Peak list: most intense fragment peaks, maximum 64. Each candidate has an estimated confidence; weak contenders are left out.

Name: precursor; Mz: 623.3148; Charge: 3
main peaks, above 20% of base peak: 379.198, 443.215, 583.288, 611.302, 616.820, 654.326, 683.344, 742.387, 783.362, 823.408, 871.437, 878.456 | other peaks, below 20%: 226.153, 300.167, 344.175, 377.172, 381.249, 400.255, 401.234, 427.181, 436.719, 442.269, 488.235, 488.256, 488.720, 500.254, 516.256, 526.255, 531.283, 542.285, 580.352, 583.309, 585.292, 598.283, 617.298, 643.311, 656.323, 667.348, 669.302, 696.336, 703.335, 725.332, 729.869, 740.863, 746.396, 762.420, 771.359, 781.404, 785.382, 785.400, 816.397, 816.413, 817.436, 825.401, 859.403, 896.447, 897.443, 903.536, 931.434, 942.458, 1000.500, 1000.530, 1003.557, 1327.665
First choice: ALEEVSIETIEAGFMTK, 0.99
Modifications: none | Matched intensity: 36% | Bonds covered: 9 of 16 | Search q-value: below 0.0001 | Protein's organism: Homo sapiens | Measured neutral mass: 1866.923 Da
Ions assigned: y3 at 379.198; b4 at 443.215; b5 at 542.285; y5 at 583.288; b6-H2O at 611.302; parent-H2O+++ at 617.298; y6 at 654.326; b7 at 742.387; y7 at 783.362; b8 at 871.437; y8-H2O at 878.456; y8 at 896.447

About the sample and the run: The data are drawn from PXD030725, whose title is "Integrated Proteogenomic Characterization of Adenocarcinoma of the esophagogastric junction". The sample comes from Homo sapiens. Recorded for this sample: material: esophagogastric junction tissue. The proteins were cleaved with trypsin. The experiment used autoflex as its mass spectrometer.